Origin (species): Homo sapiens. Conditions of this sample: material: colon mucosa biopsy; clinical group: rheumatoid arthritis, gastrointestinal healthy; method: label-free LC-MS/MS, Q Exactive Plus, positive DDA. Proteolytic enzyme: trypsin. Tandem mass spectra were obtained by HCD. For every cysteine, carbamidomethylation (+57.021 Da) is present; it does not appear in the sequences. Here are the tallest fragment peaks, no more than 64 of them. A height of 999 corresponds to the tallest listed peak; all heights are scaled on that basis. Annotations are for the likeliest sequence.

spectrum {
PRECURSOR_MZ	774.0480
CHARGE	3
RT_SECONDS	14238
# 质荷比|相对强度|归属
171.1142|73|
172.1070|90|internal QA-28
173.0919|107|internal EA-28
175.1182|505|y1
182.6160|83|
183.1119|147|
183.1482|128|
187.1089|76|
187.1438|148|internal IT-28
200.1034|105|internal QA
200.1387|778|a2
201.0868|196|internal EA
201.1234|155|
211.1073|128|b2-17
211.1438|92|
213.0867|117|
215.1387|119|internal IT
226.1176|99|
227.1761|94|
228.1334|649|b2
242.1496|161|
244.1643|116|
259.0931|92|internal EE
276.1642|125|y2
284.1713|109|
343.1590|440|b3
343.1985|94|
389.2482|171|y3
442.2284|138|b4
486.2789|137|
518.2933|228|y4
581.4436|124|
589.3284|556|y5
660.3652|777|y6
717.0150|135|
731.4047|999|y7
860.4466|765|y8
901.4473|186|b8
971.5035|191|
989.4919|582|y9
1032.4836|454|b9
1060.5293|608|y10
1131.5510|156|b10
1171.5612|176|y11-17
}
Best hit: NLDVMKEAMVQAEEAAAEITR via the M+1 peak
P(correct): 90%
Alternative assignments: none close
Formula: C96H163N27O35S2
Monoisotopic mass: 2318.1246 Da
Share of listed intensity explained: 81%
Source protein: Nucleolar protein 56 (NOP56, O00567)
Location: 417-437
Residues the ladder does not order: N1-L2, M5-A8